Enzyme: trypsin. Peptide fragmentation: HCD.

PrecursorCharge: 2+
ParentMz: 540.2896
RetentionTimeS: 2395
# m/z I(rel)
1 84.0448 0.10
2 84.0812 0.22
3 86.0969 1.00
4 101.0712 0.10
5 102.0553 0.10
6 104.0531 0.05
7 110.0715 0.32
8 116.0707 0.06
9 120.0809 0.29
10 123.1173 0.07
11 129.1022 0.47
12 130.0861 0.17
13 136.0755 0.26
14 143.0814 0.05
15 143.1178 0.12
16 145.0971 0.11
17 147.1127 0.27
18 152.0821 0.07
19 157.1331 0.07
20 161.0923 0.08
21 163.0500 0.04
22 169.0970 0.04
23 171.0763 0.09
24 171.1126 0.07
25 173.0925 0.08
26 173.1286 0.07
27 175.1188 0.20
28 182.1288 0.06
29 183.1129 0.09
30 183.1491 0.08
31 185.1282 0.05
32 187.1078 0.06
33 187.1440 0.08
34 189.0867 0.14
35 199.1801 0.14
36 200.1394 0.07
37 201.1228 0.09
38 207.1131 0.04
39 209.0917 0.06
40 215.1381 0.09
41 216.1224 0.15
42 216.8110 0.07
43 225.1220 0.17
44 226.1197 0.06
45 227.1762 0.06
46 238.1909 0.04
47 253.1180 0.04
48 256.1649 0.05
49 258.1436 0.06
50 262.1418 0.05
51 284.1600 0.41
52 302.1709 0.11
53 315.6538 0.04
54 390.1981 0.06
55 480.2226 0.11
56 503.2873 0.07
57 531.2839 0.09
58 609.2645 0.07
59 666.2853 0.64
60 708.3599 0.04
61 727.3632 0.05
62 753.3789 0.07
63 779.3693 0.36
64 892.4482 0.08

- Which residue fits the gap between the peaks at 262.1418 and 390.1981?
  The gap equals 128.0563 and corresponds to glutamine (Q), which has a residue mass of 128.0586.

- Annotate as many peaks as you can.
  y1+ +K 147.1127, y2+ +D 262.1418, y3+ +Q 390.1981, y4+ +L 503.2873, y6+ +SY 753.3789, y1-H2O+ 129.1022, y1-NH3+ 130.0861, a1+ 101.0712, a2+ 200.1394, precursor-H2O++ 531.2839, Imm-Q-NH3 84.0448, Imm-K-NH3 84.0812, Imm-L/I 86.0969, Imm-Y 136.0755

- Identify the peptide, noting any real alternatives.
  #1 QVVSYLQDK, firm, 99%
Apparently also in the isolation window: STIIGESMSR (2+), giving y1+ 175.1188, b2+ 189.0867, b3+ 302.1709, y4+ 480.2226, y5+ 609.2645, y6+ 666.2853, y7+ 779.3693